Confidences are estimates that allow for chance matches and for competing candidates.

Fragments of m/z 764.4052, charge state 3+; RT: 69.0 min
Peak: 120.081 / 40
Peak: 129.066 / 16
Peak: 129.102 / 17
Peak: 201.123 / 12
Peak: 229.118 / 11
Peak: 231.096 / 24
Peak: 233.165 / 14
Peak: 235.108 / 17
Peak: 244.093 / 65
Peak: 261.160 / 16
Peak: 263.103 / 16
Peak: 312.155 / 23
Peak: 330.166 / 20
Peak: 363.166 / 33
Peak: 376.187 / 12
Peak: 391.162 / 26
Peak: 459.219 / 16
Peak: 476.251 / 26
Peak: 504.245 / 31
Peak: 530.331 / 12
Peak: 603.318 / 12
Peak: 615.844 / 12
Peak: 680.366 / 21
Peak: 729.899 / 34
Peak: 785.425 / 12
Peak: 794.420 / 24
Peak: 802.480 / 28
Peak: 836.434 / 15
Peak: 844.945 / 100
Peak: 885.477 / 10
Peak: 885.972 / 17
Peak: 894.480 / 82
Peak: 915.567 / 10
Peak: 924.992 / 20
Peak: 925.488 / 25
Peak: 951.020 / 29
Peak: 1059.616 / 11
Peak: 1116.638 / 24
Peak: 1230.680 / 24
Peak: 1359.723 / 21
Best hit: GADFLVTEVENGGSLGSKKGVNL
Confidence in the match: very likely
Mods: none | Chemical formula: C99H163N27O35 | Calculated monoisotopic mass: 2290.1805 Da | Mass error: +5.8 ppm | Matched intensity: 91% | Backbone bonds with an ion: 14 of 22 | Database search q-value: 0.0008 | Species: Homo sapiens | Observed mass: 2290.194 Da | Residues whose order the peaks leave open: G1-A2, G13-S14, G16-K18, K19-L23
Annotated peaks: 530.331 -> y5+ | 802.480 -> y8+ +GSK | 915.567 -> y9+ +L | 1059.616 -> y11+ +GS | 1116.638 -> y12+ +G | 1230.680 -> y13+ +N | 615.844 -> y13++ | 1359.723 -> y14+ +E | 680.366 -> y14++ | 729.899 -> y15++ +V | 794.420 -> y16++ +E | 844.945 -> y17++ +T | 894.480 -> y18++ +V | 951.020 -> y19++ +L | 129.066 -> b2+ +GA | 244.093 -> b3+ +D | 391.162 -> b4+ +F | 504.245 -> b5+ +L | 603.318 -> b6+ +V | 229.118 -> y2-NH3+ | 836.434 -> y17-NH3++ | 885.477 -> y18-H2O++ | 885.972 -> y18-NH3++ | 363.166 -> a4+ | 476.251 -> a5+ | 201.123 -> VT internal | 231.096 -> TE internal | 233.165 -> FL-CO internal | 235.108 -> DF-CO internal | 261.160 -> FL internal | 263.103 -> DF internal | 312.155 -> VTE-H2O internal | 330.166 -> VTE internal | 376.187 -> DFL internal | 120.081 -> immonium F

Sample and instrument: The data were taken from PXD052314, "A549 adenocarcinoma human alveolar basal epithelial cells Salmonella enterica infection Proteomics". Species listed for the study: Escherichia coli and Homo sapiens. Sample details: strain: A549; material: cells. Note that the peptides were measured with no protease digestion. The peptide ions were fragmented by HCD; the mass spectrometer was Orbitrap Exploris 480.